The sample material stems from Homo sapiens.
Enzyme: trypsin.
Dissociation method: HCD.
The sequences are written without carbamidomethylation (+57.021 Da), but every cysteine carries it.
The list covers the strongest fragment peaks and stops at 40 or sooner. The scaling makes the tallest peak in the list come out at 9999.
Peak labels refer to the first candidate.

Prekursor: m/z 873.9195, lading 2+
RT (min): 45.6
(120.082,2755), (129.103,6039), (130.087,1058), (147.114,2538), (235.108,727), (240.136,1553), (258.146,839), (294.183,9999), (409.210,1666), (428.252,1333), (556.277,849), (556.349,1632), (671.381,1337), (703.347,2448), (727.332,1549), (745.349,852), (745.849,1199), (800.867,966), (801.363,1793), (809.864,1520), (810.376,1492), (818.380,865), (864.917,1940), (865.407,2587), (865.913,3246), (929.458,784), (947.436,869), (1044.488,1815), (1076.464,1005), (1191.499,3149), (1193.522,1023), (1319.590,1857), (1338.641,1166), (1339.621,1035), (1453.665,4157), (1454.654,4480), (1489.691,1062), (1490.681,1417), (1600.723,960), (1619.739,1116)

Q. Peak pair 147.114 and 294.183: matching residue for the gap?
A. Here the gap is 147.069, a match for phenylalanine (F) with its residue mass of 147.068.

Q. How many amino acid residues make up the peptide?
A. It contains 14 residues.

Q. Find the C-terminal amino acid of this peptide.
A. Lysine, symbol K.

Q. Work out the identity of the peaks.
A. [(147.11, "y1+ +K"), (294.18, "y2+ +F"), (409.21, "y3+ +D"), (556.28, "y4+ +F"), (703.35, "y5+ +F"), (818.38, "y6+ +D"), (1076.46, "y8+ +EE"), (1191.50, "y9+ +D"), (1319.59, "y10+ +K"), (1489.69, "y12+ +GL"), (745.35, "y12++"), (809.86, "y13++ +E"), (258.15, "b2+ +KE"), (428.25, "b4+ +GL"), (556.35, "b5+ +K"), (671.38, "b6+ +D"), (929.46, "b8+ +EE"), (1044.49, "b9+ +D"), (1338.64, "b11+ +FF"), (1453.67, "b12+ +D"), (727.33, "b12++"), (1600.72, "b13+ +F"), (800.87, "b13++"), (129.10, "y1-H2O+"), (130.09, "y1-NH3+"), (801.36, "y13-NH3++"), (240.14, "b2-H2O+"), (864.92, "p-H2O++"), (865.41, "p-NH3++"), (120.08, "imm F"), (745.85, "y12++ iso1"), (865.91, "p-NH3++ iso1"), (1490.68, "y12+ iso1")]

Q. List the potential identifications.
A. KEGLKDEEDFFDFK
Posterior probability: 0.99

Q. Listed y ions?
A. y1, y2, y3, y4, y5, y6, y8, y9, y10, y12 and y13.

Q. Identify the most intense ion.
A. m/z 294.183 is assigned as y2+, that is, the last 2 residues (FK), charge 1+.